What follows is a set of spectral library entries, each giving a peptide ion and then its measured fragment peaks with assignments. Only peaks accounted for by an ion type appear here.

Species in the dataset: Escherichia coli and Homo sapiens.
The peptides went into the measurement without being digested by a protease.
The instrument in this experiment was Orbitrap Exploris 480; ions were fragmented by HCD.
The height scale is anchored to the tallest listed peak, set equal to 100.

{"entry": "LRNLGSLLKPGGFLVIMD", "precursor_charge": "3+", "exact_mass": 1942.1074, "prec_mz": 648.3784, "x": [867.542, 783.483, 265.085, 733.947, 995.638, 120.081, 472.256, 677.403, 571.324, 217.137, 754.461, 359.172, 839.552, 245.132, 840.019, 641.378, 212.104, 726.460, 134.045, 497.321, 201.123, 378.167, 554.345, 642.369], "RelativeIntensity": [100, 71, 70, 63, 53, 46, 37, 29, 28, 26, 24, 24, 17, 16, 16, 12, 12, 9, 9, 8, 8, 7, 6, 6], "ann": ["b_8", "b_15++", "y_2", "b_14++", "b_9", "imm F", "internal PGGFL", "b_13++", "internal PGGFLV", "internal IM-CO", "b_7", "internal PGGF", "a_8", "internal IM", "b_16++", "b_6", "internal PGG", "a_7", "y_1", "b_4", "internal SL", "y_3", "b_5", "precursor-H2O+++"]}
Match probability: 0.99

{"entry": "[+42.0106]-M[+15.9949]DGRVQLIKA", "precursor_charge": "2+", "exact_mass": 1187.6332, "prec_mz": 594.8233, "x": [971.497, 858.413, 218.150, 907.498, 745.330, 943.503, 562.825, 794.417, 190.053, 830.419, 201.123, 681.330, 373.168, 999.590, 331.235, 442.787, 200.140, 617.271, 429.712, 518.205], "RelativeIntensity": [100, 91, 79, 64, 50, 48, 40, 30, 27, 22, 18, 13, 11, 8, 8, 7, 7, 6, 4, 4], "ann": ["b_8", "b_7", "y_2", "b_8-CH4SO", "b_6", "a_8", "precursor-CH4SO++", "b_7-CH4SO", "b_1", "a_7", "y_2-NH3", "b_6-CH4SO", "b_6++", "y_9", "y_3", "y_8++", "y_2-H2O", "b_5", "b_7++", "b_4"]}
Match probability: 0.99